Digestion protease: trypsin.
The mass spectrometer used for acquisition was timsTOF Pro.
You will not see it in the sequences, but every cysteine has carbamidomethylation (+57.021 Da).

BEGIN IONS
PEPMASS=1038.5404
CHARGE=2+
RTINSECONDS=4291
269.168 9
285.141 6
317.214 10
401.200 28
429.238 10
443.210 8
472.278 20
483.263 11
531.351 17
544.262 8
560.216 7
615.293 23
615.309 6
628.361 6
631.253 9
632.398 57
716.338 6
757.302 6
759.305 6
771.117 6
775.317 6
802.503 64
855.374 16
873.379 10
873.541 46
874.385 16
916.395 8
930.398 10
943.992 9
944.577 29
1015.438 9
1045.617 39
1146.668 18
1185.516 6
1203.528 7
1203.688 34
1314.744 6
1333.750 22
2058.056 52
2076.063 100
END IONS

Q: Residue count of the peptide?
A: The peptide has 21 residues.

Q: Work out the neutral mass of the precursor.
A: 2075.066 Da, where the mass equals 2 times (m/z − 1.00728).

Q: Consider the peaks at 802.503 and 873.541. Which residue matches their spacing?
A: The distance between the peaks is 71.038, which fits the residue mass of alanine (A), 71.037.

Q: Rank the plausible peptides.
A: ATLDVDEEGTTAAAVTTIGIK [0.99]

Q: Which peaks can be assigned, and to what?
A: 317.214 y3; 531.351 y5; 632.398 y6; 802.503 y8; 873.541 y9; 944.577 y10; 1045.617 y11; 1146.668 y12; 1203.688 y13; 401.200 b4; 615.293 b6; 873.379 b8; 930.398 b9; 1203.528 b12; 1314.744 y14-H2O; 943.992 y19-NH3^2+; 855.374 b8-H2O; 1185.516 b12-H2O; 2076.063 precursor; 443.210 internal LDVD